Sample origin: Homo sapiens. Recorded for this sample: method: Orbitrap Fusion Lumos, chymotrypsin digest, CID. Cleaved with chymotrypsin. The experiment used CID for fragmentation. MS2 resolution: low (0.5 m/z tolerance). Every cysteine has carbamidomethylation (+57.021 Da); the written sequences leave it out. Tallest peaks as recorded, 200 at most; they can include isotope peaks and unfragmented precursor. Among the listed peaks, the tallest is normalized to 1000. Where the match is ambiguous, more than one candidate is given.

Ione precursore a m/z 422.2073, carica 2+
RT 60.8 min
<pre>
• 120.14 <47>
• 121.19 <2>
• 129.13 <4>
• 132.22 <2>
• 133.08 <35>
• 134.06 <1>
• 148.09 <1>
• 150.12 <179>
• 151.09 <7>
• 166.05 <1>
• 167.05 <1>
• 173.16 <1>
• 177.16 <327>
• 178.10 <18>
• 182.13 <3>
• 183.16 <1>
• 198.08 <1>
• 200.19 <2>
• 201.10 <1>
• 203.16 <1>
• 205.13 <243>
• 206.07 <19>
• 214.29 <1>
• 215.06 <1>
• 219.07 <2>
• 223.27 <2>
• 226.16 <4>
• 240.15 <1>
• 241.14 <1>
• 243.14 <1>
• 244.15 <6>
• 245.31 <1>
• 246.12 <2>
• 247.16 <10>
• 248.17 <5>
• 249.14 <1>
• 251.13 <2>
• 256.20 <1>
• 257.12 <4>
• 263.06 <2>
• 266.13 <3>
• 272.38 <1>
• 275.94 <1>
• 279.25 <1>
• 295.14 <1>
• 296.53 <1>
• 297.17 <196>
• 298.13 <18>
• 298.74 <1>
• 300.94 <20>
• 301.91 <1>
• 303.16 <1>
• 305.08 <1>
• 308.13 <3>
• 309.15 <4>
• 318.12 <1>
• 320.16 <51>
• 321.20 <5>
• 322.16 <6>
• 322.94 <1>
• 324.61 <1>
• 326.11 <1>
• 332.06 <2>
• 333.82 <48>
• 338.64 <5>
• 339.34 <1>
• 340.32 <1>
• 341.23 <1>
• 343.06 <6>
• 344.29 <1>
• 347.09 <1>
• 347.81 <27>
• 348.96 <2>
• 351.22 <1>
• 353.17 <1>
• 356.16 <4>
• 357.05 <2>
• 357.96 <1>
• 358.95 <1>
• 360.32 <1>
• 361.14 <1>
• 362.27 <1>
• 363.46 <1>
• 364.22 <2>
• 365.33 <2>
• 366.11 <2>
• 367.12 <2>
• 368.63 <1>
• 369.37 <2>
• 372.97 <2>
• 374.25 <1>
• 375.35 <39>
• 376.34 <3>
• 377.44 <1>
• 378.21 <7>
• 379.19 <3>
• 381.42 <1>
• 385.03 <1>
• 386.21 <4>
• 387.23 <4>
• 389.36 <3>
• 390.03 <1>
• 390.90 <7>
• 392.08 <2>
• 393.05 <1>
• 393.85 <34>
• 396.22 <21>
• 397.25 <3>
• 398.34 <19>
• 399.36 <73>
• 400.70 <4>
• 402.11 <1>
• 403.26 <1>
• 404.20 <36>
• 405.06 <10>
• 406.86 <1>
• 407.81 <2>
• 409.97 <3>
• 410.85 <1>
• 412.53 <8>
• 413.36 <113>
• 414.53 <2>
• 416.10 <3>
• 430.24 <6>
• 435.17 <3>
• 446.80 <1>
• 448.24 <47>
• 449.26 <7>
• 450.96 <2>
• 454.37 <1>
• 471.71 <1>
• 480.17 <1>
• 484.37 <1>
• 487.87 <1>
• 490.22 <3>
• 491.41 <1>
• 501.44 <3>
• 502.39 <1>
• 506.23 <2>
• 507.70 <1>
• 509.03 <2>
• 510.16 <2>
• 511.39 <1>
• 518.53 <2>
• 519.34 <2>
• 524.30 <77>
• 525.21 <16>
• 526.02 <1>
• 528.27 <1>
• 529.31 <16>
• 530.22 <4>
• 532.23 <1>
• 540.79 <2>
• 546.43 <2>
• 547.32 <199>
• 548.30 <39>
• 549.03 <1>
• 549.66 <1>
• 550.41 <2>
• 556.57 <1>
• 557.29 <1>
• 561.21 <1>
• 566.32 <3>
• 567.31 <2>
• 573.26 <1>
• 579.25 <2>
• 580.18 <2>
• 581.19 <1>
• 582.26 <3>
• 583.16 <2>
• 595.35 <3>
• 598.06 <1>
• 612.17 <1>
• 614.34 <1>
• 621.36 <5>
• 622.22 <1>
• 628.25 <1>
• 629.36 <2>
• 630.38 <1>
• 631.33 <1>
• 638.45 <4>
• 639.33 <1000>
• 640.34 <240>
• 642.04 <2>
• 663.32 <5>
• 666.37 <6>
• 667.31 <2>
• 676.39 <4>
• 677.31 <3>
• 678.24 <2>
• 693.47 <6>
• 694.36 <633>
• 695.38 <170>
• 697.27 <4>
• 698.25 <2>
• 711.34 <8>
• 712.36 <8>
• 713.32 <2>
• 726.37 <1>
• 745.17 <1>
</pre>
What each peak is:
m/z 120.14: immonium F
m/z 133.08: y1-NH3
m/z 150.12: y1
m/z 177.16: a2
m/z 205.13: b2
m/z 297.17: y2
m/z 320.16: b3
m/z 347.81: b6 2+
m/z 393.85: y6 2+
m/z 396.22: y3
m/z 397.25: y3 iso1
m/z 413.36: prec-H2O 2+
m/z 448.24: b4
m/z 449.26: b4 iso1
m/z 524.30: y4
m/z 525.21: y4 iso1
m/z 547.32: b5
m/z 548.30: b5 iso1
m/z 639.33: y5
m/z 640.34: y5 iso1
m/z 694.36: b6
m/z 695.38: b6 iso1
What it could be:
* GFDKVFM (near certain)
Mass error: +0.5 ppm | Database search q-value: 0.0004 | Precursor neutral mass: 842.400 Da | Cleavage: one end was not made by the enzyme | Residues the ladder does not order: none